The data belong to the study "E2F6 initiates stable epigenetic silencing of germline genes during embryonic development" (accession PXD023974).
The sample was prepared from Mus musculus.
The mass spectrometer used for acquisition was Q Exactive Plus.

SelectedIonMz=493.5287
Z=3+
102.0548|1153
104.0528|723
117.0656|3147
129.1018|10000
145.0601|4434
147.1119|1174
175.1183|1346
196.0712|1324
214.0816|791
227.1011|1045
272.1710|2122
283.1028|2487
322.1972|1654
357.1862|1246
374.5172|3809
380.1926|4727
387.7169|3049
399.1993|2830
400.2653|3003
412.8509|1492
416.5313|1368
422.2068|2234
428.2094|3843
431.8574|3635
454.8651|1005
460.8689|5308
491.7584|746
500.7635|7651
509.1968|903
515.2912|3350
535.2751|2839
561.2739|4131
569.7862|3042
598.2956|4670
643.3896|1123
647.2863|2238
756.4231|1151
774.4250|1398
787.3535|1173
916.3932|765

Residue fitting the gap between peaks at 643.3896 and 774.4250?
The gap equals 131.0354 and corresponds to methionine (M), which has a residue mass of 131.0405.

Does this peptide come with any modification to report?
Yes. Modification entry: phosphorylation on S3 and phosphorylation on S4.

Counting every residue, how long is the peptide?
Number of residues: 12.

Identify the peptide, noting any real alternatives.
SGS[Phospho]S[Phospho]PEMKDKPR
Estimated confidence: 95%
Other candidates: none

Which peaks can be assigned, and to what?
[(102.0548, "immonium E"), (104.0528, "immonium M"), (117.0656, "a2"), (145.0601, "b2"), (175.1183, "y1"), (214.0816, "b3-98"), (227.1011, "int PE"), (272.1710, "y2"), (322.1972, "y5(2+)"), (387.7169, "y6(2+)"), (400.2653, "y3"), (460.8689, "prec-98(3+)"), (491.7584, "y8-18(2+)"), (500.7635, "y8(2+)"), (515.2912, "y4"), (535.2751, "y9-98(2+)"), (643.3896, "y5"), (647.2863, "y11-98(2+)"), (756.4231, "y6-18"), (774.4250, "y6")]

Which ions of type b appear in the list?
b2.